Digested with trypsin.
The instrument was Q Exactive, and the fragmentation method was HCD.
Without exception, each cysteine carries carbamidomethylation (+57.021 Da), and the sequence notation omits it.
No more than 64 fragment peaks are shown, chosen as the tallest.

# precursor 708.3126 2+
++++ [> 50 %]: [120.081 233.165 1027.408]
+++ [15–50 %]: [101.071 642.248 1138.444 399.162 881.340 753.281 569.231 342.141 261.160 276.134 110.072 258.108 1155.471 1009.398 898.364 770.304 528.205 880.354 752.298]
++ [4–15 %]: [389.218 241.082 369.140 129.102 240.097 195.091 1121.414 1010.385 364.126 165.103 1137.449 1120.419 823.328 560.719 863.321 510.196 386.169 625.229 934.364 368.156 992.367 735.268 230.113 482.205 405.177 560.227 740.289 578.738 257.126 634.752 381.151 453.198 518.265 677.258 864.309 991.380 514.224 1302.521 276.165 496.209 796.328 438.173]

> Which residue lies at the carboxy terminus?
Glutamate, E.

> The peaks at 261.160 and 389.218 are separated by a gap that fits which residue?
A difference of 128.058 is observed; it matches glutamine (Q), residue mass 128.059.

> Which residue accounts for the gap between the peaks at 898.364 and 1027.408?
The spacing of 129.044 matches glutamate (E), whose residue mass is 129.043.

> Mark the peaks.
342.141 -> y3+; 399.162 -> y4+; 528.205 -> y5+; 642.248 -> y6+; 770.304 -> y7+; 898.364 -> y8+; 1027.408 -> y9+; 1155.471 -> y10+; 261.160 -> b2+; 389.218 -> b3+; 518.265 -> b4+; 381.151 -> y4-H2O+; 510.196 -> y5-H2O+; 752.298 -> y7-H2O+; 753.281 -> y7-NH3+; 880.354 -> y8-H2O+; 881.340 -> y8-NH3+; 1009.398 -> y9-H2O+; 1010.385 -> y9-NH3+; 1137.449 -> y10-H2O+; 1138.444 -> y10-NH3+; 569.231 -> y10-H2O++; 233.165 -> a2+; 230.113 -> internal QE-CO; 240.097 -> internal QE-H2O; 257.126 -> internal QQ; 258.108 -> internal QE; 276.134 -> internal FQ; 368.156 -> internal QEQ-H2O; 386.169 -> internal QEQ; 405.177 -> internal FQE; 438.173 -> internal NEGH; 514.224 -> internal QEQQ; 101.071 -> imm Q; 110.072 -> imm H; 120.081 -> imm F

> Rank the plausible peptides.
LFQEQQNEGHGE
Estimated confidence: 99%

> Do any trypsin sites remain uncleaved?
Zero missed sites.

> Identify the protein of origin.
Protein-arginine deiminase type-4 (PADI4, Q9UM07), residues 500 to 511.

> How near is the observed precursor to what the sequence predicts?
m/z calculated: 708.3129. Resulting error: -0.5 ppm.